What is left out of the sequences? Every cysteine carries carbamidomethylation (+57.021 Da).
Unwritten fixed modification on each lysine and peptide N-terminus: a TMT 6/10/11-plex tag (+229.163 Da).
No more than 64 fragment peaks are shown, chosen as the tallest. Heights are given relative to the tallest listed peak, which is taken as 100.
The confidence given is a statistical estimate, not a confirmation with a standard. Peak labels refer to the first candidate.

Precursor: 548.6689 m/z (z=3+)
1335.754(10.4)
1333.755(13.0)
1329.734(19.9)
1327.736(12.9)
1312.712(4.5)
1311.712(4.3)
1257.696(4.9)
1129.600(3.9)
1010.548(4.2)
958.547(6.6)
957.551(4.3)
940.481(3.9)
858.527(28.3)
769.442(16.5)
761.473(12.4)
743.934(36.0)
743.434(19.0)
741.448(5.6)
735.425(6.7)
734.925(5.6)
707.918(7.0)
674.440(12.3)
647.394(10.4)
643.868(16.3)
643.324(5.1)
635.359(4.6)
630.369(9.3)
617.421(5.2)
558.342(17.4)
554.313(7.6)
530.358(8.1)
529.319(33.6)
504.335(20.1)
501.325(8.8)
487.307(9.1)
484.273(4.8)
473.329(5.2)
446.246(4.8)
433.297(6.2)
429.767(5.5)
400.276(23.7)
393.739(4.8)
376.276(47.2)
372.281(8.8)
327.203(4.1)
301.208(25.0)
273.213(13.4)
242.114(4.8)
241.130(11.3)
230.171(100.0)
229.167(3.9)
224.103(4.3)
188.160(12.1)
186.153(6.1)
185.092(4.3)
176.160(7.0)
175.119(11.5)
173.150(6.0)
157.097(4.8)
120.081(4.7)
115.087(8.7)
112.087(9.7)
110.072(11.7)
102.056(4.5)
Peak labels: 102.056: Imm-E; 112.087: Imm-R-NH3; 224.103: int PSG-H2O; 230.171: cleaved tag; 242.114: int PSG; 273.213: a1; 301.208: b1; 372.281: a2; 376.276: y1; 393.739: b5^2+; 400.276: b2; 429.767: y6^2+; 487.307: y2-NH3; 501.325: a3; 504.335: y2; 529.319: b3; 558.342: y8^2+; 617.421: y3; 630.369: b4; 674.440: y4; 761.473: y5; 769.442: b5-NH3; 858.527: y6; 1010.548: b8-NH3
Hits: {"AVETRPSGLQK": "firm"}
Molecular formula: C66[13C]8H128N18[15N]2O21
Theoretical neutral mass: 1642.9772 Da
Bond coverage: 10 of 10
Source protein: MAP7 domain-containing protein 1 (Map7d1, A2AJI0)
Protein positions: 753-763
Order not fixed by the main ion series: none

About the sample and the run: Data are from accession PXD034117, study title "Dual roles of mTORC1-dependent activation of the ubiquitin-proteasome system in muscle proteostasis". Species: Mus musculus. For digestion, trypsin was used. What were the spectra measured on? Q Exactive HF.